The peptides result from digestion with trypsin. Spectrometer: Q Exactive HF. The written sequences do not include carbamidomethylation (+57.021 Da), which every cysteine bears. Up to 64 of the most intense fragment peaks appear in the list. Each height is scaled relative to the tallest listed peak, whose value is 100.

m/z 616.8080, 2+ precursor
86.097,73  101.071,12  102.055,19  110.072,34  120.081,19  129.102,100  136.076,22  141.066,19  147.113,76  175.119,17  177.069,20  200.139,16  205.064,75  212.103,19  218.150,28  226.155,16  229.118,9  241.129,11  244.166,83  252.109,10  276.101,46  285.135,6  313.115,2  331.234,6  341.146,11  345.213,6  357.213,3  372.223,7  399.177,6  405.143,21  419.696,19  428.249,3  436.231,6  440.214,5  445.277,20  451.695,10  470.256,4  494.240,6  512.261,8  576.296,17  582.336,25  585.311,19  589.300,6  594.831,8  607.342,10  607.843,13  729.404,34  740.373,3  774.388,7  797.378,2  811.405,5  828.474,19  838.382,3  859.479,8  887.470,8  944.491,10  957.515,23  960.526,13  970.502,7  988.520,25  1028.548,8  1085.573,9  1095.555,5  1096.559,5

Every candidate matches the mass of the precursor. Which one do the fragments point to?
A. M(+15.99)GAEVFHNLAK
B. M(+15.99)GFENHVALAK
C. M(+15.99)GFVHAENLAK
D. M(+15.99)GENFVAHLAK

The answer is M(+15.99)GAEVFHNLAK, option A. Counting the matched b and y ions gives 14 for A, 7 for B, 8 for C and 7 for D.

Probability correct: 99%
Labelled peaks: 86.097 immonium L/I; 102.055 immonium E; 110.072 immonium H; 120.081 immonium F; 129.102 y1-H2O+; 141.066 b2-CH4SO+; 147.113 y1+; 177.069 a2+; 200.139 y2-H2O+; 205.064 b2+; 212.103 b3-CH4SO+; 218.150 y2+; 229.118 internal EV; 252.109 internal HN; 276.101 b3+; 285.135 internal FH; 331.234 y3+; 341.146 b4-CH4SO+; 399.177 internal FHN; 405.143 b4+; 428.249 y4-NH3+; 436.231 internal HNLA; 440.214 b5-CH4SO+; 445.277 y4+; 451.695 b8++; 470.256 y8-H2O++; 512.261 internal FHNL; 582.336 y5+; 729.404 y6+; 828.474 y7+; 838.382 b8-CH4SO+; 957.515 y8+; 1028.548 y9+; 1085.573 y10+